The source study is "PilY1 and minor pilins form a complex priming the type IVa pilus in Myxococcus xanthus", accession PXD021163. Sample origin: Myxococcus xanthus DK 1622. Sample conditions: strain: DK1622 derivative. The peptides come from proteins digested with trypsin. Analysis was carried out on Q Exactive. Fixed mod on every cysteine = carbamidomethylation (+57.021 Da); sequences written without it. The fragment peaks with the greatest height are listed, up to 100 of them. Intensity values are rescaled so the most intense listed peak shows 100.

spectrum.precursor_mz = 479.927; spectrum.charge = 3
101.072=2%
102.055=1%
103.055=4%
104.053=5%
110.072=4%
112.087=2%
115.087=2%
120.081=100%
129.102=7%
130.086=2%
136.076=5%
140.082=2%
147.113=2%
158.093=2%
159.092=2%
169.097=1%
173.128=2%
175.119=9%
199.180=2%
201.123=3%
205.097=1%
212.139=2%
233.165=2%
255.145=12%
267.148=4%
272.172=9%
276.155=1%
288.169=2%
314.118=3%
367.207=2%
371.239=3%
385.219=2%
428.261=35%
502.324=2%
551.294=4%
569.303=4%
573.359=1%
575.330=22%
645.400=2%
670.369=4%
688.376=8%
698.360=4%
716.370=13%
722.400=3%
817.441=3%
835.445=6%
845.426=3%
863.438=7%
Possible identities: {"EVRPSFFFGVPR": "confident"}
Calculated mass: 1436.7565 Da; Bond coverage: 8 of 11; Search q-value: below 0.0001; Source protein: Long-chain-fatty-acid--CoA ligase (MXAN_3518, Q1D6L1); Position in protein: 274-285; Precursor neutral mass: 1436.759 Da; Order taken from the database: E1-R3, P4-S5
Peak identities: {"a(1)": 102.055, "Imm-R-NH3": 112.087, "Imm-F": 120.081, "y(1)-NH3": 158.093, "y(1)": 175.119, "a(2)": 201.123, "internal FG": 205.097, "y(2)-NH3": 255.145, "y(2)": 272.172, "y(5)++": 288.169, "b(3)-H2O": 367.207, "y(3)": 371.239, "b(3)": 385.219, "y(4)": 428.261, "b(5)-H2O": 551.294, "b(5)": 569.303, "y(5)": 575.330, "a(6)": 688.376, "b(6)-H2O": 698.360, "b(6)": 716.370, "y(6)": 722.400, "a(7)": 835.445, "b(7)-H2O": 845.426, "b(7)": 863.438}